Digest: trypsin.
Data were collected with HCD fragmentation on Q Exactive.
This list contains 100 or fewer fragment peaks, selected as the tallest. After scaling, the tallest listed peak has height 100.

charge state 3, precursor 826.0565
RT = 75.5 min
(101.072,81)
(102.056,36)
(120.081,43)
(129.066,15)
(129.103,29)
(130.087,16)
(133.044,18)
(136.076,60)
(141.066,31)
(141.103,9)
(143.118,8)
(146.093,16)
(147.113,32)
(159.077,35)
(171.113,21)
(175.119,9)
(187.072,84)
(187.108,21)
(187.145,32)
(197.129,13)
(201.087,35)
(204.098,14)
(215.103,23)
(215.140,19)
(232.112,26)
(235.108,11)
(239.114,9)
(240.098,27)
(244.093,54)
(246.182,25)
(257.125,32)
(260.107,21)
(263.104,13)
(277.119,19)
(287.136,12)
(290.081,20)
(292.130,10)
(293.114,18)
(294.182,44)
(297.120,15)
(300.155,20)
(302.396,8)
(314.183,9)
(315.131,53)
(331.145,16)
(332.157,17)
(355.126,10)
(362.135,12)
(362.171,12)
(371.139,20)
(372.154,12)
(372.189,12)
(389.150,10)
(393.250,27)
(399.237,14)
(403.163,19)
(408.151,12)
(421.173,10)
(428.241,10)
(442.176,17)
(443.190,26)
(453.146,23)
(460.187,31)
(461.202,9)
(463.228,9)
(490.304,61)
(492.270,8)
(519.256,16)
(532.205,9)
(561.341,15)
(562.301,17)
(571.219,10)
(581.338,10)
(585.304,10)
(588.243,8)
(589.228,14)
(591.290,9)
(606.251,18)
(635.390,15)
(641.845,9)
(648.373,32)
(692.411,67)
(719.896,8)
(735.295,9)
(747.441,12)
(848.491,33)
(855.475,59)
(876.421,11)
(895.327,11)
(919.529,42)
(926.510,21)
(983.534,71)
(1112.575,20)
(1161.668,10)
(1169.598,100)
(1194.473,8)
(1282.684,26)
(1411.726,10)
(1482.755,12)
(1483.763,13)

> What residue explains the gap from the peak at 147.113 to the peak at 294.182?
With a residue mass of 147.068, phenylalanine (F) matches the gap of 147.069.

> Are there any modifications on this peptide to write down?
Yes. On the peptide: carbamidomethylation on C7 and a diglycine remnant of ubiquitin on K18.

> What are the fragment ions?
immonium Q at 101.07; immonium E at 102.06; immonium F at 120.08; GA internal at 129.07; y1-18 at 129.10; y1-17 at 130.09; immonium C(cam) at 133.04; immonium Y at 136.08; VA-28 internal at 143.12; y1 at 147.11; a2 at 159.08; VA internal at 171.11; b2 at 187.07; y3^2+ at 197.13; AE internal at 201.09; C[+57.0215]V-28 internal at 232.11; AY internal at 235.11; DQ internal at 244.09; QQ internal at 257.13; C[+57.0215]V internal at 260.11; a3 at 287.14; EC[+57.0215] internal at 290.08; QY internal at 292.13; YE internal at 293.11; y2 at 294.18; b3-18 at 297.12; VAE internal at 300.16; b3 at 315.13; C[+57.0215]VA internal at 331.15; EC[+57.0215]V-18 internal at 371.14; DQQ internal at 372.15; EC[+57.0215]V internal at 389.15; y3 at 393.25; GK[+114.0429]V internal at 399.24; QYE-18 internal at 403.16; QYE internal at 421.17; y6^2+ at 428.24; b4 at 443.19; YEC[+57.0215] internal at 453.15; EC[+57.0215]VA internal at 460.19; YGK[+114.0429] internal at 463.23; y8^2+ at 492.27; YGK[+114.0429]V internal at 562.30; y10^2+ at 585.30; b5-18 at 588.24; b5-17 at 589.23; b5 at 606.25; y4 at 635.39; y11^2+ at 641.85; y5 at 692.41; b6 at 735.30; y6 at 855.48; b7 at 895.33; y7 at 926.51; y8 at 983.53; y9 at 1112.58; y10 at 1169.60; b10 at 1194.47; y11 at 1282.68; y12 at 1411.73; y13 at 1482.76; y13 isotope at 1483.76

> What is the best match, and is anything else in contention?
ADQQYEC[+57.0215]VAEIGEGAYGK[+114.0429]VFK
Estimated confidence: 0.99

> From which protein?
Cyclin-dependent kinase 6 (CDK6, Q00534), residues 9 to 29.

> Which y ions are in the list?
y1, y2, y3, y4, y5, y6, y7, y8, y9, y10, y11, y12 and y13.

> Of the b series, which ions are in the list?
b2, b3, b4, b5, b6, b7 and b10.